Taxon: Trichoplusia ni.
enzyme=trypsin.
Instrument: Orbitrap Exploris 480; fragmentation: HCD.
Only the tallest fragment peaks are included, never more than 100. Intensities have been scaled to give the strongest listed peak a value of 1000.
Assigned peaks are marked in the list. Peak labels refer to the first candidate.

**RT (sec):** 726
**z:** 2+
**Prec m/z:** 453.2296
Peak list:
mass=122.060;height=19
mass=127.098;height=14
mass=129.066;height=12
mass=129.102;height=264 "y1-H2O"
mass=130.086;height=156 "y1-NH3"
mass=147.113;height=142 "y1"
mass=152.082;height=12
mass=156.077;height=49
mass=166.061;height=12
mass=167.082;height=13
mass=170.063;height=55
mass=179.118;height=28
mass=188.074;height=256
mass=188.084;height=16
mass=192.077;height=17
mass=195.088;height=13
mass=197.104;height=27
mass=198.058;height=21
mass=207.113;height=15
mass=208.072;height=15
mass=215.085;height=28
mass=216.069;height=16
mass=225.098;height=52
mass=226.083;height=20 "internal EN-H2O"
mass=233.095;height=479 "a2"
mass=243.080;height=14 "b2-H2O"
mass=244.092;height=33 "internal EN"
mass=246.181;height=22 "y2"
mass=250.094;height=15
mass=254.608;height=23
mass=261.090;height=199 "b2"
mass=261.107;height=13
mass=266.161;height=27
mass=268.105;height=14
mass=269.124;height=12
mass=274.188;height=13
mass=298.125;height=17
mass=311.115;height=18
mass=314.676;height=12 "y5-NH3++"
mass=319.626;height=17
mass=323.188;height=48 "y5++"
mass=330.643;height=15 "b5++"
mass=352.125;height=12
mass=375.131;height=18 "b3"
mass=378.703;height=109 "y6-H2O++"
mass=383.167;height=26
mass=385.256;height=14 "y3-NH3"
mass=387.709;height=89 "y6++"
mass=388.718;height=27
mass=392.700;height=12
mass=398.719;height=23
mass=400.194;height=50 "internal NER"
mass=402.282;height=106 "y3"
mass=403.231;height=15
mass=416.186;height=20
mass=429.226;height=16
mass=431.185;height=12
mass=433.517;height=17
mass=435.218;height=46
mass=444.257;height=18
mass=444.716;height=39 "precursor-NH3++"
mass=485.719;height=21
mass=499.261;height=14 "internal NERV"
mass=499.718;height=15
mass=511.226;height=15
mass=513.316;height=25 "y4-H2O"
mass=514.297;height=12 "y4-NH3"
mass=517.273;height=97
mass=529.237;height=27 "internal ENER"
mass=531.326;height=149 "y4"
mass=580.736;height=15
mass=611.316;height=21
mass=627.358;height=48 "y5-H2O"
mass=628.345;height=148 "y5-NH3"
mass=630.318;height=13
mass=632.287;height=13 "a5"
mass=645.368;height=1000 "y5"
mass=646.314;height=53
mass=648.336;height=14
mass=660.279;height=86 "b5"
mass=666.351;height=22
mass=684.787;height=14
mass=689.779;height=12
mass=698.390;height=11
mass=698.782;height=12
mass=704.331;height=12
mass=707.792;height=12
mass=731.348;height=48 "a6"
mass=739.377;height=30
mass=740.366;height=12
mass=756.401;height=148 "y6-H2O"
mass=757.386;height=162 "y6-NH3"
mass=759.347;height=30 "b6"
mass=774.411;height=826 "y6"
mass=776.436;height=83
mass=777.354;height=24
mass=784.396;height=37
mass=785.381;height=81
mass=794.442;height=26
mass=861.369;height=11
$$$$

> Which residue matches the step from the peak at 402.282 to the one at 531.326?
A gap of 129.044 fits glutamate (E), residue mass 129.043.

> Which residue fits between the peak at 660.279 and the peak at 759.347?
The interval measures 99.068 and matches valine (V), residue mass 99.068.

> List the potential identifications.
MENERVK, almost certain